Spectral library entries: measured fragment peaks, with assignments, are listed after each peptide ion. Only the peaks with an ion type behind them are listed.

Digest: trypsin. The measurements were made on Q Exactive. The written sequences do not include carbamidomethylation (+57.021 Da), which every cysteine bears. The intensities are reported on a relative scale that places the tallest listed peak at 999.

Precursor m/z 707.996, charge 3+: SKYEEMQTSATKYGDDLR
159.078 -> I=22 int SA
175.119 -> I=186 y1
216.134 -> I=213 b2
230.150 -> I=31 int TK
241.081 -> I=47 int EE-H2O
259.091 -> I=25 int EE
260.107 -> I=43 int MQ
265.118 -> I=115 int YE-CO
271.176 -> I=43 y2-NH3
288.203 -> I=999 y2
293.113 -> I=118 int YE
361.188 -> I=41 b3-H2O
379.198 -> I=54 b3
403.230 -> I=42 y3
422.155 -> I=161 int YEE
575.280 -> I=231 y5
738.341 -> I=370 y6
866.440 -> I=128 y7
967.477 -> I=180 y8
1125.560 -> I=262 y10
1226.609 -> I=163 y11
1354.661 -> I=65 y12
Probability correct: 99%

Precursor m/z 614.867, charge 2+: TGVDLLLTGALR
157.097 -> I=59 int GV
159.076 -> I=154 b2
175.118 -> I=312 y1
197.127 -> I=60 int LT-H2O
215.139 -> I=72 int LT
230.112 -> I=77 int TGA
240.134 -> I=65 b3-H2O
258.144 -> I=80 b3
271.176 -> I=85 y2-NH3
517.308 -> I=581 y5
630.392 -> I=999 y6
743.474 -> I=696 y7
971.580 -> I=804 y9
Probability correct: 99%

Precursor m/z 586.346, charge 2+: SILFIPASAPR
169.098 -> I=32 int PA
173.128 -> I=361 a2
175.119 -> I=55 y1
201.123 -> I=426 b2
233.165 -> I=120 int LF-CO
255.145 -> I=167 y2-NH3
261.159 -> I=61 int LF
272.171 -> I=43 y2
296.197 -> I=40 b3-H2O
314.207 -> I=256 b3
430.239 -> I=71 y4
598.332 -> I=999 y6
711.419 -> I=186 y7
858.484 -> I=312 y8
971.564 -> I=84 y9
Probability correct: 99%

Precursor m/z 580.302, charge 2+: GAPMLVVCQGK
186.124 -> I=77 y2-H2O
204.133 -> I=94 y2
208.107 -> I=60 b3-H2O
226.119 -> I=180 b3
314.182 -> I=224 y3-H2O
315.165 -> I=206 y3-NH3
332.192 -> I=228 y3
342.183 -> I=284 int PML
475.200 -> I=77 y4-NH3
492.221 -> I=697 y4
591.288 -> I=684 y5
690.363 -> I=797 y6
803.441 -> I=999 y7
934.480 -> I=281 y8
Probability correct: 99%